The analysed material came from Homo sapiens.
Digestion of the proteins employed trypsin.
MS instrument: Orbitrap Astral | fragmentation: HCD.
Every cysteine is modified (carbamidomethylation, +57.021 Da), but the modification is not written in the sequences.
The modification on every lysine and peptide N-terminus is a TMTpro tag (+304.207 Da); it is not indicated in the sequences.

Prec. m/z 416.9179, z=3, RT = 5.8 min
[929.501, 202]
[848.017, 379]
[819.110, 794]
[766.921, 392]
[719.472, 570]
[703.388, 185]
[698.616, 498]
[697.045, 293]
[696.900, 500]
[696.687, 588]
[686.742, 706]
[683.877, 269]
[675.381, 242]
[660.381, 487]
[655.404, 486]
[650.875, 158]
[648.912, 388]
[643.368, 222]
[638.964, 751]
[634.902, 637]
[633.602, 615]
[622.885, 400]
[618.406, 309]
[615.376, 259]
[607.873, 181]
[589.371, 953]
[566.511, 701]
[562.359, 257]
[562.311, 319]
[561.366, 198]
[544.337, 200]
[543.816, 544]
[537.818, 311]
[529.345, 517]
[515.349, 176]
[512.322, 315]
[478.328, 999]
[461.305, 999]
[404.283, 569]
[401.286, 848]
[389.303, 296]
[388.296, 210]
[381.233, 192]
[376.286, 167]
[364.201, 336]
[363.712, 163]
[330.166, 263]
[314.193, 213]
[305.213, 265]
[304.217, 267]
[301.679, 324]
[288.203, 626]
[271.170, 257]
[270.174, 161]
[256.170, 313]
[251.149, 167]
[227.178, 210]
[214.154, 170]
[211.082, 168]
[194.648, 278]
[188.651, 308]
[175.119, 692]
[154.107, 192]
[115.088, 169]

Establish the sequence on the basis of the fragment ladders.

A precursor at m/z 416.9179 with charge 3+ means a neutral mass of 1247.732 Da.

Reading from the C-terminal end, the y series starts at water plus a proton (19.018):
y1 175.119: +156.101 = R
y2 288.203: +113.084 = L/I
y3 401.286: +113.083 = L/I
y4 529.345: +128.059 = Q
y5 660.381: +131.036 = M
The gap from the last y ion to the whole peptide (MH+) is 588.36, which corresponds to a mass that would fit Q + R, after taking off the terminal +304.21

Take a proton (1.007) as the start and read the b series from the N-terminus:
b1 404.283: +403.276 = V with the terminal +304.21
b2 461.305: +57.022 = G

Joining the ladders at b 461.305 and y 660.381: 128.06 = Q

Peptide matched to the spectrum: VGQMQILR, computed mass 1247.734 Da. The masses do not tell L from I, so that choice is not read from the ladders.

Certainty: almost certain
Peak labels:
175.119  y1
288.203  y2
401.286  y3
529.345  y4
660.381  y5
404.283  b1
461.305  b2
512.322  y4-NH3
376.286  a1
561.366  a3
305.213  cleaved tag